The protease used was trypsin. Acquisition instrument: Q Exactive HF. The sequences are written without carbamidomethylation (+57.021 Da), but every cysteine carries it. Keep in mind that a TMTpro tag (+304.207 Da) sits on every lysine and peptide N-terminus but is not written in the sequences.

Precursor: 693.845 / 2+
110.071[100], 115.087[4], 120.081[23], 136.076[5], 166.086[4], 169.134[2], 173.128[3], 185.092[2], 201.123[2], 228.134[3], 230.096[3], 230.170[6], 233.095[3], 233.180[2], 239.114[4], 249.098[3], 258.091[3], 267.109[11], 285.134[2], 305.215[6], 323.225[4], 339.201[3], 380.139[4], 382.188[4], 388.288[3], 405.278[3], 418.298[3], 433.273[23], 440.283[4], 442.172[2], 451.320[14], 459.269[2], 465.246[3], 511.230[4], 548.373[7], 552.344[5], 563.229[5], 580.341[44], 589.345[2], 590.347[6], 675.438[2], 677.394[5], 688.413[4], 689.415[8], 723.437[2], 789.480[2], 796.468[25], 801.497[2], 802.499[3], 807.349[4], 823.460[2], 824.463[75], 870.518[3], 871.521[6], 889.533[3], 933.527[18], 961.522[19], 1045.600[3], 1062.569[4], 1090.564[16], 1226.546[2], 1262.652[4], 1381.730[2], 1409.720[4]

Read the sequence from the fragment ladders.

The precursor ion (m/z 693.845, charge 2+) has a neutral mass of 1385.675 Da.

Stepping through the y ions from the C-terminus, beginning from water plus a proton (19.018):
y1 166.086: +147.068 = F
y 563.229: +397.143 = a gap of unknown composition
y 807.349: +244.120 = tentatively F + P, or L/I + M, order unknown
Gap from the last y ion to MH+: 579.33 = tentatively F + Q, after taking off the terminal +304.21, order unknown

The b ions, taken from the N-terminus, build up from a proton (1.007):
b1 433.273: +432.266 = Q with the terminal +304.21
b2 580.341: +147.068 = F
b3 677.394: +97.053 = P
b4 824.463: +147.069 = F
b5 961.522: +137.059 = H
b6 1090.564: +129.042 = E
Whole peptide (MH+, less water) minus the last b ion: 278.11 = tentatively D + Y, or F + M, order unknown

From b 1090.564, y 166.086 and the neutral mass: 131.04 = M

Sequence matched: QFPFHEMF (theoretical mass 1385.676 Da).

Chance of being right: 0.99
Annotation:
m/z 166.09: y1
m/z 563.23: y4
m/z 807.35: y6
m/z 433.27: b1
m/z 580.34: b2
m/z 677.39: b3
m/z 824.46: b4
m/z 961.52: b5
m/z 1090.56: b6
m/z 405.28: a1
m/z 552.34: a2
m/z 796.47: a4
m/z 933.53: a5
m/z 1062.57: a6
m/z 239.11: int HE-CO
m/z 249.10: int HE-H2O
m/z 267.11: int HE
m/z 285.13: int FH
m/z 382.19: int PFH
m/z 511.23: int PFHE
m/z 110.07: imm. H
m/z 120.08: imm. F
m/z 305.22: intact tag